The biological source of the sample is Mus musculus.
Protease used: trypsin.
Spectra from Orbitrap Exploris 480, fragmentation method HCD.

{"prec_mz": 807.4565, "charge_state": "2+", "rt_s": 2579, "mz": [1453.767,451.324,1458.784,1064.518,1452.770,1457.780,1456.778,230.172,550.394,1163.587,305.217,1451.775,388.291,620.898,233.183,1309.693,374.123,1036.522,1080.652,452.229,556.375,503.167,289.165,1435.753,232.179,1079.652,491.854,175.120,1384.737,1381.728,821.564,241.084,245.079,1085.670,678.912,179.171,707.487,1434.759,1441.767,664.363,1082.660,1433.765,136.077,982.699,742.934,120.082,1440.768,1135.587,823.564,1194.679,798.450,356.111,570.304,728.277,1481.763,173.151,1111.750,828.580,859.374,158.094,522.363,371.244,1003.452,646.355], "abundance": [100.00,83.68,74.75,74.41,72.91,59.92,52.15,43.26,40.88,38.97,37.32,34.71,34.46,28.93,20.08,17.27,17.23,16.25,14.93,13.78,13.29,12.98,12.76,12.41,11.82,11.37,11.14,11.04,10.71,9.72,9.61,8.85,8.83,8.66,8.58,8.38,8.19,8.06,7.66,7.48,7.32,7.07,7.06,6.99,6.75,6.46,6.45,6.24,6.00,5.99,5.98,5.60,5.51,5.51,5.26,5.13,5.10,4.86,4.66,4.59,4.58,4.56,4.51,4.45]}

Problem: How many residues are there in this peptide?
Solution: Peptide length = 8 residues.

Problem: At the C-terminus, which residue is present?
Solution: Lysine (K)

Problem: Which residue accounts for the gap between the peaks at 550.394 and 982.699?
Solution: Observed difference: 432.305. Matching residue: lysine (K) with a TMTpro tag. Residue mass: 432.302.

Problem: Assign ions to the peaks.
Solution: 451.324 is y1 +K[TMTpro]; 550.394 is y2 +V; 982.699 is y3 +K[TMTpro]; 1111.750 is y4 +E; 556.375 is y4²⁺; 620.898 is y5²⁺ +E; 742.934 is y7²⁺ +ED; 374.123 is b3 +[Acetyl]-SED; 503.167 is b4 +E; 1064.518 is b6 +EK[TMTpro]; 1163.587 is b7 +V; 241.084 is b2-H2O; 356.111 is b3-H2O; 1036.522 is a6; 1135.587 is a7; 798.450 is precursor-H2O²⁺; 305.217 is tag ion

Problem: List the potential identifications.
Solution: [Acetyl]-SEDEEK[TMTpro]VK[TMTpro]
Probability correct: 0.99
Close rivals: none found